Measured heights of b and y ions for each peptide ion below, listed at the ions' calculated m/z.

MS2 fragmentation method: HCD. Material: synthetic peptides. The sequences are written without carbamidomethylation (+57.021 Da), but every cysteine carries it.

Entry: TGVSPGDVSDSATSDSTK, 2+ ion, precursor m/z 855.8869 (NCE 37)
147.113	131	y1
159.076	440	b2
248.160	140	y2
258.145	465	b3
335.193	395	y3
345.177	278	b4
450.219	150	y4
499.251	17	b6
537.251	397	y5
638.299	390	y6
683.802	294	y14++
709.336	276	y7
727.318	71	y15++
796.368	534	y8
911.395	327	y9
998.427	999	y10
1097.496	311	y11
1212.523	152	y12
1269.544	421	y13
1366.597	460	y14
1453.629	75	y15

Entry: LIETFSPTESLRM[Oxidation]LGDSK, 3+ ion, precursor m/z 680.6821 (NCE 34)
147.113	192	y1
227.175	769	b2
234.145	999	y2
349.172	94	y3
356.218	94	b3
406.193	185	y4
457.266	53	b4
519.277	51	y5
626.814	61	y11++
666.313	130	y6
675.340	763	y12++
687.867	71	b12++
718.856	581	y13++
761.385	261	b13++
792.390	371	y14++
822.414	58	y7
842.914	411	y15++
907.435	532	y16++
935.498	34	y8
963.977	62	y17++
1022.530	97	y9
1151.573	64	y10
1252.620	52	y11
1349.673	281	y12
1436.705	84	y13

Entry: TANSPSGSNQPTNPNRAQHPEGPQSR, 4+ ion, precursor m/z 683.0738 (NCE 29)
173.092	132	b2
287.135	58	b3
374.167	138	b4
385.693	64	y7++
544.284	26	y5
595.963	37	y16+++
676.663	42	y18+++
705.674	21	y19+++
724.681	77	y20+++
737.369	53	y13++
753.692	115	y21+++
770.379	73	y7
780.695	78	b23+++
786.043	999	y22+++
794.390	51	y14++
815.053	274	y23+++
853.068	240	y24+++
893.441	166	y16++
1014.491	31	y18++
1178.561	24	y22++